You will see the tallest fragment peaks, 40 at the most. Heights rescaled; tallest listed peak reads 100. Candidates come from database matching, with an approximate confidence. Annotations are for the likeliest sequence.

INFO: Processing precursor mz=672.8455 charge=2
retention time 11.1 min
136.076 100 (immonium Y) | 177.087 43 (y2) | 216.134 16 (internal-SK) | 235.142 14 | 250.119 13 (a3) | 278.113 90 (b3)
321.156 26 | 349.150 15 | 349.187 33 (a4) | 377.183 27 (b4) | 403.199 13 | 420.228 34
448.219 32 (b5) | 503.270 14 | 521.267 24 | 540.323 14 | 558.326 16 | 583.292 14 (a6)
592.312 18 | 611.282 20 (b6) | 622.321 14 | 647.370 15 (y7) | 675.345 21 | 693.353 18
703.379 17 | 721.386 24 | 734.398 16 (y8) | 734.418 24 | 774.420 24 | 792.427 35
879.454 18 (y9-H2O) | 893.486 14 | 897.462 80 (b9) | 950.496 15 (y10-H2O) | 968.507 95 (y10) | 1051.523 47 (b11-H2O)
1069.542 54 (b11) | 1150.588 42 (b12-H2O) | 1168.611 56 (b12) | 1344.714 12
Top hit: GGYVAYSKAATVTG 99%
Molecular formula: C60H93N15O20 | Matched intensity: 68% | Bonds covered: 8 of 13 | Organism: Homo sapiens | Residues whose order the peaks leave open: G1-Y3, K8-A9, A10-T11, T13-G14

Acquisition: The analysed material came from Homo sapiens. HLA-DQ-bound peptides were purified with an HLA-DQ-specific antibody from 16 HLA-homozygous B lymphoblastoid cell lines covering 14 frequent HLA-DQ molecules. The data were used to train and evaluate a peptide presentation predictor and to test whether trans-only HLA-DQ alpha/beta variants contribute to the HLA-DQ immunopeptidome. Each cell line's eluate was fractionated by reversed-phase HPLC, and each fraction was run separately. Recorded for this sample: run type: fraction series; strain: IHW09090; material: HLA-homozygous B lymphoblastoid cells; medium: RPMI with 15% fetal bovine serum and sodium pyruvate; extract: HLA-DQ-bound peptides (SPVL3 antibody affinity eluate); fraction: RP-HPLC fraction 18. The peptides went into the measurement without being digested by a protease. Mass spectrometer: TripleTOF 5600.